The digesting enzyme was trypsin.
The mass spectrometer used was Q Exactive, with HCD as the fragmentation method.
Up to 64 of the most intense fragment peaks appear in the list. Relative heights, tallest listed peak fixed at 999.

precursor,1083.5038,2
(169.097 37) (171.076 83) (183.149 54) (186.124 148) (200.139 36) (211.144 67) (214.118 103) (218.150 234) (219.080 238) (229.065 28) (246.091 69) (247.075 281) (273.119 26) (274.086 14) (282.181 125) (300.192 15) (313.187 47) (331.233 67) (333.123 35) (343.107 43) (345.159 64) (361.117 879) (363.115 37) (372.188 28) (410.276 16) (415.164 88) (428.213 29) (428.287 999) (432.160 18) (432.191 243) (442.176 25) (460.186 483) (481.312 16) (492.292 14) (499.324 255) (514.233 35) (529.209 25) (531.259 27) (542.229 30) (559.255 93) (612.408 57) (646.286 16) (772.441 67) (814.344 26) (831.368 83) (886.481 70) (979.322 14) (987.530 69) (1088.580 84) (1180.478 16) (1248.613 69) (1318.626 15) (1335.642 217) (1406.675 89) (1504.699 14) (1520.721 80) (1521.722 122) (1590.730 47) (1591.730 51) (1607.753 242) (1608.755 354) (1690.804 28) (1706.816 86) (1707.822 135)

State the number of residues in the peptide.
20 residues long.

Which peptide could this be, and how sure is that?
DMNVVSNASC(+57.02)TTNC(+57.02)LAPLAK
How sure: 0.99
Lower-ranked matches: n/a

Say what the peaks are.
y4 (428.287); b3 (361.117); b4 (460.186); y15 iso1 (1608.755); b2 (247.075); y5 (499.324); a4 (432.191); y15 (1607.753); a2 (219.080); y2 (218.150); y12 (1335.642); NV-CO internal (186.124); y16 iso1 (1707.822); LAP internal (282.181); y14 iso1 (1521.722); NV internal (214.118); b5 (559.255); y13 (1406.675); y16 (1706.816); y10 (1088.580); b8 (831.368); y14 (1520.721); y8 (886.481); y11 (1248.613); y9 (987.530); MN internal (246.091); y3 (331.233); PL internal (211.144); y7 (772.441); MNV internal (345.159); y6 (612.408); PL-CO internal (183.149); y15-NH3 iso1 (1591.730); NVV internal (313.187); y15-NH3 (1590.730); b3-H2O (343.107); AP internal (169.097); y2-H2O (200.139); a3 (333.123); b5-NH3 (542.229); b2-H2O (229.065); VSNA internal (372.188); a5 (531.259); b8-NH3 (814.344); SNA internal (273.119); b4-H2O (442.176); b6 (646.286); y4-H2O (410.276)

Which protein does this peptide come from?
Glyceraldehyde-3-phosphate dehydrogenase (Cthe_0137, A3DBP9, Acetivibrio thermocellus), residues 142 to 161.

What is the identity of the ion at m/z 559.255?
mz=559.255; ion=b5; description=the first 5 residues (DMNVV), charge 1+